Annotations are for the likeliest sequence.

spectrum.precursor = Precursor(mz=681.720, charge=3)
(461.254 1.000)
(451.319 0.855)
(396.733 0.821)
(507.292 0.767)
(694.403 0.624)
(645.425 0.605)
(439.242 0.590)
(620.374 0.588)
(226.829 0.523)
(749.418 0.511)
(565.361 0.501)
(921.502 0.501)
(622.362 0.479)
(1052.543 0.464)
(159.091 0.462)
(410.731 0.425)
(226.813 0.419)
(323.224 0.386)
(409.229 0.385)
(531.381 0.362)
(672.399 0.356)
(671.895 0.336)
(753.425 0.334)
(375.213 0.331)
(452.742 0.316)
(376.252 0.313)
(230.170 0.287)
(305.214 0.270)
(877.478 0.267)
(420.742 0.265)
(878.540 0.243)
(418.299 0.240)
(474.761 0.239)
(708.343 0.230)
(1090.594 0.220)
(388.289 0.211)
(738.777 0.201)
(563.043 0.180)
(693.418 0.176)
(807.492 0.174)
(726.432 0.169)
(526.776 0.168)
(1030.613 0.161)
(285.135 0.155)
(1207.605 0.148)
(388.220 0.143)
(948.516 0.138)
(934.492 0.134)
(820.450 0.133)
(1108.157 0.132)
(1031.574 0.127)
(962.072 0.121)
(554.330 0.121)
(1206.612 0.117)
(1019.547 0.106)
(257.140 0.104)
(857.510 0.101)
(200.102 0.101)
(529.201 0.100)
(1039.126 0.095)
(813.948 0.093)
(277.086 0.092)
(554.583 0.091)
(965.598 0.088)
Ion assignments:
y1 +K[+304.2071]: 451.319
y2 +N: 565.361
y3 +E: 694.403
y4 +I: 807.492
b1 +[+304.2071]-L: 418.299
b2 +L: 531.381
b3 +N: 645.425
b5 +M[+15.9949]E: 921.502
b6 +M: 1052.543
b5-CH4SO: 857.510
tag ion: 305.214
Putative peptide: [+304.2071]-LLNM[+15.9949]EMLAIENK[+304.2071]
Confidence: 0.99
Elemental formula: C77[13C]14H157N17[15N]4O26S2
Matched intensity: 24%
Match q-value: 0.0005
From protein: Uncharacterized protein (Bd2227, Q6MKZ9)
Taxon: Bdellovibrio bacteriovorus
Order taken from the database: M4-E5, L7-A8

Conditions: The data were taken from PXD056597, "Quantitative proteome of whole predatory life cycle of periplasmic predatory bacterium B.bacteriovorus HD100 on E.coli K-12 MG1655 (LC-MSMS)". Material from Bdellovibrio bacteriovorus HD100 was analysed. Conditions of this sample: strain: HD100 and K-12 MG1655; material: cell pellet; genotype: wild type; medium: Ca/HEPES buffer. The proteins underwent trypsin digestion. Instrument used: Orbitrap Fusion Lumos.